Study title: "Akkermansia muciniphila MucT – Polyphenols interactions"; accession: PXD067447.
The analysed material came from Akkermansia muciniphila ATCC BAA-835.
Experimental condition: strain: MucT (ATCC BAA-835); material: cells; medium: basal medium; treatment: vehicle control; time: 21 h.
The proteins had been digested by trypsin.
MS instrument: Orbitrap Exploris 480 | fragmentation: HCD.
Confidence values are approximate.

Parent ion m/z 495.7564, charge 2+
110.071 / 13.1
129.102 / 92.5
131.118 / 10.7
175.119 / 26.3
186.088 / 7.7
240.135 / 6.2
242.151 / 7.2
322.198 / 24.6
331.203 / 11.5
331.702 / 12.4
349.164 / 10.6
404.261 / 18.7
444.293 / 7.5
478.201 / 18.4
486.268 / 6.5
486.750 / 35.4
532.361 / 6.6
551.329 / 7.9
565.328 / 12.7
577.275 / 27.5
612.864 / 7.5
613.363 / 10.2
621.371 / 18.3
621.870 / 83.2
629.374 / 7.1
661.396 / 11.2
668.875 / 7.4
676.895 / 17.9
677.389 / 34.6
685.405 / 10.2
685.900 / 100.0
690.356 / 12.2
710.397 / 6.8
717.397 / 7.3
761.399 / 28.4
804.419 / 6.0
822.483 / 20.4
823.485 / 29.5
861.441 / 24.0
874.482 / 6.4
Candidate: QTALVEC[+71.0371]R
Confidence in the match: good, 90%
Alternatives: -
Modifications: propionamide on C7
Error: +1.8 ppm
Matched intensity: 20%
Cleavages seen: 6 of 7
Source protein: Alpha-2-macroglobulin domain protein (Amuc_1565, B2ULJ9)
Residues: 1099-1106
Measured neutral mass: 989.498 Da
Residues the ladder does not order: Q1-T2
Ion assignments:
y1 175.12
y2 349.16
y3 478.20
precursor-H2O^2 486.75
y4 577.28
y5 690.36
y6 761.40